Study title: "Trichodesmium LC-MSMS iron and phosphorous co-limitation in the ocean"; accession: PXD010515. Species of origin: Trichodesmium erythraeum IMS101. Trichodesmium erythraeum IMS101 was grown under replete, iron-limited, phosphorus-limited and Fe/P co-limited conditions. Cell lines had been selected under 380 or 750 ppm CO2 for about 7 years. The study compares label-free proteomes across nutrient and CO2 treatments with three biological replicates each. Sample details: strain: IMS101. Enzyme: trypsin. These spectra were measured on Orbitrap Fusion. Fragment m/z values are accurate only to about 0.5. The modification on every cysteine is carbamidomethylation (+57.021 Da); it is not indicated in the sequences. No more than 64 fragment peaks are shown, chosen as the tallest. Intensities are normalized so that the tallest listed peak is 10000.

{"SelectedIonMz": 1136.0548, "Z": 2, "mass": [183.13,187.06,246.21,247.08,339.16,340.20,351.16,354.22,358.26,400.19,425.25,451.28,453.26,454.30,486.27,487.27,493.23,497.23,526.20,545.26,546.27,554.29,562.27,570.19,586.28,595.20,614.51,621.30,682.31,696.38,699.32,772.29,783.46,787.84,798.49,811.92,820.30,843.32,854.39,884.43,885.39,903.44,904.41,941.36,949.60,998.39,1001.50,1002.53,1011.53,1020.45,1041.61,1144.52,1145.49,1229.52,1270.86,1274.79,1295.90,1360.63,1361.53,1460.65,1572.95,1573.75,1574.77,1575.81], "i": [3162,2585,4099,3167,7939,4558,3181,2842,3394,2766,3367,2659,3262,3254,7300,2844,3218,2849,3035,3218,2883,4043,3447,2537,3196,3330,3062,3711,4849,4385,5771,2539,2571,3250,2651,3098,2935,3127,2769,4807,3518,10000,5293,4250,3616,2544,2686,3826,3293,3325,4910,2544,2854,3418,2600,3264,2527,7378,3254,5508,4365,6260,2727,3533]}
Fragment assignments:
b2: 187.06
b4-H2O: 339.16
b5-H2O: 453.26
y5: 562.27
b6: 586.28
b7-NH3 or y6-NH3: 682.31
y6 or b7: 699.32
y8: 884.43
y8 M+1: 885.39
b10: 998.39
y10: 1144.52
y12: 1360.63
y12 M+1: 1361.53
y14 or b15: 1572.95
Proposed peptides:
#1 DALGNDIIVSEFLANHNSGER [very high]
Chemical formula: C96H151N29O35 | Matched intensity: 25% | Bonds covered: 7 of 20 | Source protein: Cytochrome b6-f complex iron-sulfur subunit (petC, Q114L6) | Taxon: Trichodesmium erythraeum